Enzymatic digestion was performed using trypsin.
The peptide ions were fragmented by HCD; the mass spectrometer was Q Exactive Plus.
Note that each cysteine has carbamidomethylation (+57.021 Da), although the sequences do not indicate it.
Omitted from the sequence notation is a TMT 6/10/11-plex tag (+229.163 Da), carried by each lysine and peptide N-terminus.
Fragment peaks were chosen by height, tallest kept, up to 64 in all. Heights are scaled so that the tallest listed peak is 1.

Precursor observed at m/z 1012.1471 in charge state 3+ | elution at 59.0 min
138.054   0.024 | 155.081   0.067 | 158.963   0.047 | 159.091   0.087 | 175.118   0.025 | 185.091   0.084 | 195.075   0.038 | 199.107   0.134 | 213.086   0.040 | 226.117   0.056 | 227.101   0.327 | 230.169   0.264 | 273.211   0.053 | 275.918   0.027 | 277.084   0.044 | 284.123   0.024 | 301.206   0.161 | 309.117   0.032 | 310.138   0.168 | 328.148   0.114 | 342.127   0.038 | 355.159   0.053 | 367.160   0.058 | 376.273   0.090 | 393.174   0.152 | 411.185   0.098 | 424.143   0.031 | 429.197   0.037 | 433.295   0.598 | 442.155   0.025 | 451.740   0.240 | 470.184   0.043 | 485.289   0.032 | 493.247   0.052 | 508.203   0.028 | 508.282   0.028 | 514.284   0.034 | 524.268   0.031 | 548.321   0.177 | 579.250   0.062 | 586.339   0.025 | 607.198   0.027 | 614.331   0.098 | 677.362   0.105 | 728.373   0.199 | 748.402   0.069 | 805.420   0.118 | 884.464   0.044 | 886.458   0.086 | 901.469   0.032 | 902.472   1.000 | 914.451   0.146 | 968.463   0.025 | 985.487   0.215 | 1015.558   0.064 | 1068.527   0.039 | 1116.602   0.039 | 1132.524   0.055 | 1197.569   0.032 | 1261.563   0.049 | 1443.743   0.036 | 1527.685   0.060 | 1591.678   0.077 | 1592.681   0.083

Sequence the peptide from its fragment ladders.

Precursor record: m/z 1012.1471 | charge 3+ | neutral mass 3033.419 Da.

Starting from water plus a proton (19.018), the y series reads from the C-terminus:
y1 376.273: +357.255 = K(+229.16)
y2 433.295: +57.022 = G
y3 548.321: +115.026 = D
y4 677.362: +129.041 = E
y5 748.402: +71.040 = A
y6 805.420: +57.018 = G
y7 902.472: +97.052 = P
y8 1015.558: +113.086 = L/I
y9 1116.602: +101.044 = T
y? 1443.743: +327.141 = a stretch of undetermined residues
From the last y ion up to MH+: 1590.68 = a stretch of undetermined residues

b series, reading in from the N-terminus, initial value a proton (1.007):
b1 301.206: +300.199 = A with the terminal +229.16
b3 485.289: +184.083 = tentatively P + S, order unknown
b4 614.331: +129.042 = E
b5 728.373: +114.042 = N
b6 914.451: +186.078 = W
b7 985.487: +71.036 = A
b8 1132.524: +147.037 = M(+15.99)
b9 1261.563: +129.039 = E
b? 1591.678: +330.115 = a stretch of undetermined residues

From these steps alone: A(184.083 Da)ENWAM[+15.9949]E(330.115 Da)(327.141 Da)TLPGAEDGK. I and L are not distinguished.

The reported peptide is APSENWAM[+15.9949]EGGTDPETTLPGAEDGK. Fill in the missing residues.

- PS: calculated 184.085, observed 184.083
- GGTD: calculated 330.118, observed 330.115
- PET: calculated 327.143, observed 327.141
Calculated mass 3033.428 Da; observed 3033.419 Da.

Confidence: 0.99
Fragment annotation: {"155.081": "internal PG", "159.091": "imm W", "185.091": "internal PS", "199.107": "internal PE-28", "213.086": "internal DP", "226.117": "internal PGA", "227.101": "internal PE", "230.169": "whole tag", "273.211": "a1", "277.084": "internal M[+15.9949]E", "301.206": "b1", "310.138": "internal PET-18", "328.148": "internal PET", "342.127": "internal DPE", "355.159": "internal PGAE", "376.273": "y1", "429.197": "internal PETT", "433.295": "y2", "451.740": "y7^2+", "470.184": "internal PGAED", "485.289": "b3", "508.282": "y8^2+", "548.321": "y3", "586.339": "a4", "614.331": "b4", "677.362": "y4", "728.373": "b5", "748.402": "y5", "805.420": "y6", "884.464": "y7-18", "886.458": "a6", "902.472": "y7", "914.451": "b6", "968.463": "b7-17", "985.487": "b7", "1015.558": "y8", "1068.527": "b8-64", "1116.602": "y9", "1132.524": "b8", "1197.569": "b9-64", "1261.563": "b9", "1443.743": "y12", "1527.685": "b13-64", "1591.678": "b13", "1592.681": "b13 13C"}